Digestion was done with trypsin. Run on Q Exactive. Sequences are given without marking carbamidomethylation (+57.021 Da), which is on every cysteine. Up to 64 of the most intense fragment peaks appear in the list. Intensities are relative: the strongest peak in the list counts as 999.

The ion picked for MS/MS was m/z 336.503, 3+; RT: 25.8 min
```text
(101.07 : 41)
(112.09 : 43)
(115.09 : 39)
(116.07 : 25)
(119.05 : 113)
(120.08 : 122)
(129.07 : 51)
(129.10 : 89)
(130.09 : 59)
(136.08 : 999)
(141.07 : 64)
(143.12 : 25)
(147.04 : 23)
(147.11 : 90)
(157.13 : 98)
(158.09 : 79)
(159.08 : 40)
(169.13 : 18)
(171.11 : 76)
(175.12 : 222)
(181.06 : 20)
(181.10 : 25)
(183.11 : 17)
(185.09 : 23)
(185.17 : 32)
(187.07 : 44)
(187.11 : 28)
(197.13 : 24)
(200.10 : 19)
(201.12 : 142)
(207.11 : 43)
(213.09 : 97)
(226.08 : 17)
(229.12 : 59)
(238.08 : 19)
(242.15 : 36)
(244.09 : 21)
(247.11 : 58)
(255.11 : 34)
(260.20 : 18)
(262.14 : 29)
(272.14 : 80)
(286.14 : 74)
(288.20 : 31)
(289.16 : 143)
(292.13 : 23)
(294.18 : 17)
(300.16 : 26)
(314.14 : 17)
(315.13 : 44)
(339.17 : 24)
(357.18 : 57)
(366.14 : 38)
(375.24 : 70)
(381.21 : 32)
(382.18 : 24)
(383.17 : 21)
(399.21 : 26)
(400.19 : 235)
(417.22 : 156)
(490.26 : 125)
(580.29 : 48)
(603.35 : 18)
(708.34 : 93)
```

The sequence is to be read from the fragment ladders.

Charge 3+ and m/z 336.503 put the neutral mass of the precursor at 1006.487 Da.

y-ion series, C-terminus onward, starting at 19.018 (water plus a proton):
y1 175.12: +156.10 = R
y2 289.16: +114.04 = N
y3 417.22: +128.06 = Q
y4 580.29: +163.07 = Y
y ion 708.34: +128.05 = a gap consistent with Q, or A + G
Subtract the last y ion from the whole peptide (MH+): 299.15 = a gap consistent with L/I + W

The b ladder begins at 1.007 (a proton) and is read from the N-terminus:
b ion 187.07: +186.06 = a gap consistent with W, or A + D, or E + G
b ion 300.16: +113.09 = L/I
b ion 357.18: +57.02 = G

Between the cleavages of b 357.18 and y 580.29, by the precursor mass: 71.03 = A

That gives <186.06>LGAYQNR; these steps do not settle the rest. Each L may be isoleucine.

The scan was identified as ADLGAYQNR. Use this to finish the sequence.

186.06: AD, 186.064 by calculation
The whole peptide comes to 1006.483 Da, against 1006.487 measured.

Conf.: very high
Matched peaks: 112.09 [imm. R-NH3], 129.07 [int(GA)], 136.08 [imm. Y], 143.12 [int(LG-CO)], 158.09 [y1-NH3], 159.08 [a2], 171.11 [int(LG)], 175.12 [y1], 187.07 [b2], 201.12 [int(DL-CO)], 229.12 [int(DL)], 242.15 [int(LGA)], 272.14 [y2-NH3], 286.14 [int(DLG)], 289.16 [y2], 292.13 [int(YQ)], 300.16 [b3], 339.17 [b4-H2O], 357.18 [b4], 399.21 [y3-H2O], 400.19 [y3-NH3], 417.22 [y3], 580.29 [y4], 708.34 [y6]